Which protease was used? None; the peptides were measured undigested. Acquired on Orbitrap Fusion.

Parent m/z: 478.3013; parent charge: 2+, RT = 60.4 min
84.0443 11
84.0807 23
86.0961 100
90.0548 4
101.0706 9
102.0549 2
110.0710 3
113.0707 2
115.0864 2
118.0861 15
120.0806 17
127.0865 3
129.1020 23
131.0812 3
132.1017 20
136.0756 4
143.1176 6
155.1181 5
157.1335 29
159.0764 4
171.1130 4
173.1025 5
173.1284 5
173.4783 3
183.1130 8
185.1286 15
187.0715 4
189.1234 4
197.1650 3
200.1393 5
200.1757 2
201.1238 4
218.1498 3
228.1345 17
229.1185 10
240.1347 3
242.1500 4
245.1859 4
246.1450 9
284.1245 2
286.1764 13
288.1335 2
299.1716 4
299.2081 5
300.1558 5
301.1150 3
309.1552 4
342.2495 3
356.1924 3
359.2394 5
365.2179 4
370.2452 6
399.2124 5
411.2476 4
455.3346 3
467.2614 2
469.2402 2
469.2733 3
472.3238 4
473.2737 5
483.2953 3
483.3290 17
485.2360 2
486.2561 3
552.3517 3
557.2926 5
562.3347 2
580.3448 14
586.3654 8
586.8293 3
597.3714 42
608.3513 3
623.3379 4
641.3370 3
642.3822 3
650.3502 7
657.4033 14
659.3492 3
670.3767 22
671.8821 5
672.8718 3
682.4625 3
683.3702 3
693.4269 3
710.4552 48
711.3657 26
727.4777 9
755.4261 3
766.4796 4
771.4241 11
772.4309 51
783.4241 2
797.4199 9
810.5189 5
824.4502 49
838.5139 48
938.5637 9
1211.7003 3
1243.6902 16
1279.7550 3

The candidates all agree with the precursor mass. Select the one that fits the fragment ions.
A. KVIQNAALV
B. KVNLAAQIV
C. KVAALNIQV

Answer: C
Number of matched b and y ions: 2 for A, 3 for B and 9 for C.

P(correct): 95%
Labelled peaks: 84.0443 Q-NH3 immonium, 84.0807 K-NH3 immonium, 86.0961 L/I immonium, 101.0706 Q immonium, 118.0861 y1, 200.1757 a2, 228.1345 y2-H2O, 229.1185 y2-NH3, 242.1500 int(VAA), 246.1450 y2, 299.1716 int(ALN), 299.2081 b3, 342.2495 a4, 356.1924 int(NIQ), 370.2452 b4, 411.2476 b8-NH3++, 455.3346 a5, 473.2737 y4, 483.3290 b5, 580.3448 b6-NH3, 597.3714 b6, 682.4625 a7, 693.4269 b7-NH3, 710.4552 b7, 810.5189 a8, 838.5139 b8
Apparently also in the isolation window: ALDANIARL, charge 2, m/z 478.78; its peaks: 132.1017 y1, 185.1286 b2, 300.1558 b3, 359.2394 y3, 472.3238 y4, 485.2360 b5, 586.3654 y5, 657.4033 y6, 772.4309 y7